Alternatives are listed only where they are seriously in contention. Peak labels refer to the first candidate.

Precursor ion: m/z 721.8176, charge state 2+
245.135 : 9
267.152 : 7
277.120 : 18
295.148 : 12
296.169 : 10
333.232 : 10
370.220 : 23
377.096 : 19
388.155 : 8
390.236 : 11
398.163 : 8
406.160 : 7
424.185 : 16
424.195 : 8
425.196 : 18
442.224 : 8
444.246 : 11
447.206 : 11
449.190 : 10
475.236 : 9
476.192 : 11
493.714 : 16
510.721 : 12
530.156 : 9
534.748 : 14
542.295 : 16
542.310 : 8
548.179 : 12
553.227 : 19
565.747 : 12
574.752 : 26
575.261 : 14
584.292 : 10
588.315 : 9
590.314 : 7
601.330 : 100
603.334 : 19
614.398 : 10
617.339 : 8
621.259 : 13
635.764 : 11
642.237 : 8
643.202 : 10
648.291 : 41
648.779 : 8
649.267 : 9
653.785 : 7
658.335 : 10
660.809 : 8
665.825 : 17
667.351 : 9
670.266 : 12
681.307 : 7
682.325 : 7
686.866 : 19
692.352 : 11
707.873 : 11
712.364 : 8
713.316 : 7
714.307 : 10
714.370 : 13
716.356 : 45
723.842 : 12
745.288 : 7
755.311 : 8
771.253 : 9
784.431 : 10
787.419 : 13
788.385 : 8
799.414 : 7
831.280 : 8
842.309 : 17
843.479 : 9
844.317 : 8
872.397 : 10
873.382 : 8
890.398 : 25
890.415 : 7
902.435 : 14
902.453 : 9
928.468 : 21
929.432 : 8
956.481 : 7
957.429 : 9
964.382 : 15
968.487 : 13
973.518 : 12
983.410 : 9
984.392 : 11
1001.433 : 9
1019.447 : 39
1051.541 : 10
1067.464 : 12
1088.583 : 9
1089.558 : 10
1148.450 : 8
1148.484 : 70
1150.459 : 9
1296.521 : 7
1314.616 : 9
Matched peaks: [(390.236, "y3 +KDK"), (601.330, "y5 +PN"), (716.356, "y6 +D"), (890.398, "y7 +C(pam)"), (1019.447, "y8 +E"), (1148.484, "y9 +E"), (574.752, "y9^2"), (648.291, "y10^2 +F"), (295.148, "b2 +FF"), (424.185, "b3 +E"), (553.227, "b4 +E"), (842.309, "b6 +C(pam)D"), (1296.521, "b10"), (872.397, "y7-H2O"), (873.382, "y7-NH3"), (1001.433, "y8-H2O"), (565.747, "y9-H2O^2"), (267.152, "a2"), (713.316, "p-NH3^2"), (406.160, "internal FEE")]
First choice: FFEEC(pam)DPNKDK (almost certain, 99%)
PTMs: propionamide on C5
Calculated monoisotopic mass: 1441.6184 Da
Matched intensity: 36%
Backbone bonds with an ion: 8 of 10
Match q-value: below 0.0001
Protein's organism: Homo sapiens
Measured neutral mass: 1441.621 Da

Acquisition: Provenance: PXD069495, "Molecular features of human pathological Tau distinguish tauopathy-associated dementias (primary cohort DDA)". Sample source (organism): Homo sapiens. Recorded for this sample: material: cerebral cortex; clinical group: Alzheimer disease; extract: sarkosyl-insoluble fraction. Protease: trypsin. Spectrometer: timsTOF Pro.